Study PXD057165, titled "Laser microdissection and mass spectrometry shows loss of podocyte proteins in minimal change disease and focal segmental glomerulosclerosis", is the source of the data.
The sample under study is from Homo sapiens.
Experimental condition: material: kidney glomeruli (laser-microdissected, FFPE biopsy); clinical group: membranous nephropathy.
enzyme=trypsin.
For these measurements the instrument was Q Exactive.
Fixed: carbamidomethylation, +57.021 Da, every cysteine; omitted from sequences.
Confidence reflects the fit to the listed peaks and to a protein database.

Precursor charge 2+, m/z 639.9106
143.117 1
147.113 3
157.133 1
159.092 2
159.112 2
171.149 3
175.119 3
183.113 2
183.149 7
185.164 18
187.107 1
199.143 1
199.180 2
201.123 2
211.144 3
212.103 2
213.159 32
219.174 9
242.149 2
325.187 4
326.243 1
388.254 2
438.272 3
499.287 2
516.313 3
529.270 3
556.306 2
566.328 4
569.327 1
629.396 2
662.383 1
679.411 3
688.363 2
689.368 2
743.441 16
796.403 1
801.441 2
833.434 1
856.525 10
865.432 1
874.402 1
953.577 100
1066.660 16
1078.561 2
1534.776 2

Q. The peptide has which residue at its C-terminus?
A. Lysine, i.e. K.

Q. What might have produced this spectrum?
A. VLLPLNLQLGAK
Probability correct: 99%
Runners-up: none

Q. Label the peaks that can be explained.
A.
y1: 147.113
internal LP-CO: 183.149
a2: 185.164
y2-NH3: 201.123
internal LP: 211.144
b2: 213.159
internal LQ: 242.149
internal PLN: 325.187
b3: 326.243
y4: 388.254
internal LPLN: 438.272
y5-NH3: 499.287
y5: 516.313
internal PLNLQ: 566.328
y6: 629.396
internal PLNLQL: 679.411
y7: 743.441
y8: 856.525
y9: 953.577
y10: 1066.660

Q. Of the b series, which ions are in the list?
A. b2 and b3.

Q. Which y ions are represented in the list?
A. y1, y4, y5, y6, y7, y8, y9 and y10.

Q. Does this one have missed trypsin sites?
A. Zero missed sites.